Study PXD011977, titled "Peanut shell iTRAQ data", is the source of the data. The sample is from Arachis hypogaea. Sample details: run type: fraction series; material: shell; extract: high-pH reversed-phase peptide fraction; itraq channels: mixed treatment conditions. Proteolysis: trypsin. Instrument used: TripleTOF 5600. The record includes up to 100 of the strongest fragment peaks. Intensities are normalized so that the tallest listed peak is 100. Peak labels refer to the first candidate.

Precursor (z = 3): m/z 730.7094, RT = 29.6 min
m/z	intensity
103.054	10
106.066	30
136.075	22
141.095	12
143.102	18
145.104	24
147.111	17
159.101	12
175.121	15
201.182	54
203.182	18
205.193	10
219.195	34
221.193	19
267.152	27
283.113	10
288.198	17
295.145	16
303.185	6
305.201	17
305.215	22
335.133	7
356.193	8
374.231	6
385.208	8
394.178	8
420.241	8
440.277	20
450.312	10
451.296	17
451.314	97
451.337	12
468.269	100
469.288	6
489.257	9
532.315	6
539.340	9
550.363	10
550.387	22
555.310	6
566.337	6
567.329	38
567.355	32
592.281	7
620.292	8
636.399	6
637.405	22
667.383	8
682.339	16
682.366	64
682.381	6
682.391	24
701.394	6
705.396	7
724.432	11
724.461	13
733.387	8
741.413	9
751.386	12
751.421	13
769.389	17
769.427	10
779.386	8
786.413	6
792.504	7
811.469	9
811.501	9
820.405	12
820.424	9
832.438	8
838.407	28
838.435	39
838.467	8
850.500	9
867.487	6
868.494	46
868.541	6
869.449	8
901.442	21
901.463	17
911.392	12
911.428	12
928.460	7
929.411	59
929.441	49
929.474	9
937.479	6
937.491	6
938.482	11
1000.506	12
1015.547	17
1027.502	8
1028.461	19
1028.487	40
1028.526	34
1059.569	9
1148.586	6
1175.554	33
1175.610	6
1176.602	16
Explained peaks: [(451.31, "y1 +K[iTRAQ8plex]"), (550.39, "y2 +V"), (637.41, "y3 +S"), (724.46, "y4 +S"), (811.47, "y5 +S"), (868.49, "y6 +G"), (1015.55, "y7 +F"), (468.27, "b1 +[iTRAQ8plex]-Y"), (567.36, "b2 +V"), (682.37, "b3 +D"), (769.39, "b4 +S"), (929.44, "b5 +C[Carbamidomethyl]"), (1028.49, "b6 +V"), (1175.55, "b7 +F"), (850.50, "y6-18"), (751.39, "b4-18"), (911.43, "b5-18"), (440.28, "a1"), (539.34, "a2"), (136.08, "Y immonium")]
ID: [iTRAQ8plex]-YVDSC[Carbamidomethyl]VFFGSSSVK[iTRAQ8plex] - 99%
Modifications: an iTRAQ 8-plex tag on the N-terminus, carbamidomethylation on C5 and an iTRAQ 8-plex tag on K14
Elemental formula: C85[13C]14H152N22[15N]2O29S
Theoretical neutral mass: 2189.1288 Da
Matched intensity: 37%
Cleavages seen: 13 of 13
Neutral mass: 2189.106 Da
Stretches of unproven order: none